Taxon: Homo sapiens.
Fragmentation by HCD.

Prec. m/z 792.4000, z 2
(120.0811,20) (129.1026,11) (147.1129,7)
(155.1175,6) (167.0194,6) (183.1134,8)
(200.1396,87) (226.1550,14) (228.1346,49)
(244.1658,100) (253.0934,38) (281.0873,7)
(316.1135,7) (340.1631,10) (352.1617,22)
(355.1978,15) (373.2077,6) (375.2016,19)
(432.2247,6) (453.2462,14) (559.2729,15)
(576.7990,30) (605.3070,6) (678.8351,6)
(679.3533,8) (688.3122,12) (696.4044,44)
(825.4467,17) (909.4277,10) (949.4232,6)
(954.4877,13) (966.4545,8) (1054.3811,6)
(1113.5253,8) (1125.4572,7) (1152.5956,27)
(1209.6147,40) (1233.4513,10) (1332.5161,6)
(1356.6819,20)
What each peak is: y1+ at 147.1129 | y2+ at 244.1658 | y6+ at 696.4044 | y7+ at 825.4467 | y8+ at 954.4877 | y10+ at 1152.5956 | y10++ at 576.7990 | y11+ at 1209.6147 | y11++ at 605.3070 | y12+ at 1356.6819 | b2+ at 228.1346 | b3+ at 375.2016 | b4+ at 432.2247 | b10+ at 1113.5253 | y1-H2O+ at 129.1026 | y2-H2O+ at 226.1550 | a2+ at 200.1396 | int(PQN) at 340.1631 | int(PQNI) at 453.2462 | imm F at 120.0811
Assignment: NIFGPTEEPQNIPK, probable
Mods: none
Elemental formula: C71H110N18O23
Theoretical neutral mass: 1582.7991 Da
Explained intensity: 72%
Bonds covered: 9 of 13